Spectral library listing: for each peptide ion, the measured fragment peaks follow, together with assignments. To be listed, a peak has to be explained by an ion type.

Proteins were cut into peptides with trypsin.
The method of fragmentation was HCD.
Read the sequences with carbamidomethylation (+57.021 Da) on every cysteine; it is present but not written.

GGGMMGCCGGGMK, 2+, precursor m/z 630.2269
{"mz": 115.05, "i": 20} b2
{"mz": 129.10, "i": 33} y1-H2O
{"mz": 130.09, "i": 15} y1-NH3
{"mz": 147.11, "i": 48} y1
{"mz": 172.07, "i": 134} b3
{"mz": 189.07, "i": 21} int GM
{"mz": 275.12, "i": 65} a4
{"mz": 303.11, "i": 134} b4
{"mz": 335.17, "i": 25} y3
{"mz": 392.20, "i": 38} y4
{"mz": 434.15, "i": 30} b5
{"mz": 449.22, "i": 91} y5
{"mz": 479.17, "i": 63} y9^2
{"mz": 609.25, "i": 142} y6
{"mz": 621.22, "i": 17} p-H2O^2
{"mz": 769.28, "i": 141} y7
{"mz": 811.24, "i": 16} b8
{"mz": 826.30, "i": 999} y8
{"mz": 957.34, "i": 683} y9
{"mz": 1088.38, "i": 22} y10
{"mz": 1145.40, "i": 22} y11
Certainty: 0.99

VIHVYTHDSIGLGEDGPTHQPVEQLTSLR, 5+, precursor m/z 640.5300
{"mz": 175.12, "i": 84} y1
{"mz": 185.16, "i": 87} a2
{"mz": 187.07, "i": 71} int GE
{"mz": 288.20, "i": 50} y2
{"mz": 326.17, "i": 50} int PVE
{"mz": 350.22, "i": 140} b3
{"mz": 375.23, "i": 247} y3
{"mz": 449.29, "i": 63} b4
{"mz": 464.23, "i": 49} int PTHQ
{"mz": 476.28, "i": 999} y4
{"mz": 483.25, "i": 77} b8^2
{"mz": 517.76, "i": 57} b9-H2O^2
{"mz": 526.76, "i": 208} b9^2
{"mz": 574.30, "i": 75} b10-H2O^2
{"mz": 583.30, "i": 56} b10^2
{"mz": 589.37, "i": 548} y5
{"mz": 611.81, "i": 527} b11^2
{"mz": 654.36, "i": 96} y11^2
{"mz": 668.36, "i": 173} b12^2
{"mz": 677.00, "i": 52} b19^3
{"mz": 696.87, "i": 197} b13^2
{"mz": 700.40, "i": 76} y6-NH3
{"mz": 717.42, "i": 272} y6
{"mz": 719.68, "i": 296} b20^3
{"mz": 761.39, "i": 82} b14^2
{"mz": 761.89, "i": 91} b14^2+i
{"mz": 781.92, "i": 53} y14^2
{"mz": 785.06, "i": 47} b22^3
{"mz": 818.90, "i": 85} b15^2
{"mz": 828.07, "i": 51} b23^3
{"mz": 828.46, "i": 76} y7-H2O
{"mz": 829.44, "i": 83} y7-NH3
{"mz": 839.43, "i": 49} y15^2
{"mz": 839.93, "i": 59} y15^2+i
{"mz": 846.47, "i": 308} y7
{"mz": 847.41, "i": 61} b16^2
{"mz": 1042.59, "i": 85} y9
{"mz": 1052.51, "i": 53} b9
{"mz": 1079.02, "i": 99} b20^2
{"mz": 1222.62, "i": 83} b11
{"mz": 1241.60, "i": 56} b23^2
Certainty: 0.99

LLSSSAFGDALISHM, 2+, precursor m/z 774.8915
{"mz": 199.18, "i": 999} a2
{"mz": 201.12, "i": 53} int LS
{"mz": 225.10, "i": 82} int SH
{"mz": 227.18, "i": 487} b2
{"mz": 244.09, "i": 85} int GDA
{"mz": 287.12, "i": 204} y2
{"mz": 296.20, "i": 50} b3-H2O
{"mz": 314.21, "i": 127} b3
{"mz": 333.14, "i": 55} int SSSA
{"mz": 357.18, "i": 72} int GDAL
{"mz": 374.15, "i": 353} y3
{"mz": 470.26, "i": 42} b5-H2O
{"mz": 487.23, "i": 186} y4
{"mz": 541.30, "i": 47} b6-H2O
{"mz": 600.32, "i": 102} y5
{"mz": 671.35, "i": 195} y6
{"mz": 786.38, "i": 102} y7
{"mz": 843.40, "i": 543} y8
{"mz": 949.46, "i": 85} b10
{"mz": 990.47, "i": 584} y9
{"mz": 1061.51, "i": 290} y10
{"mz": 1148.54, "i": 258} y11
{"mz": 1235.57, "i": 227} y12
{"mz": 1322.60, "i": 640} y13
Certainty: 0.99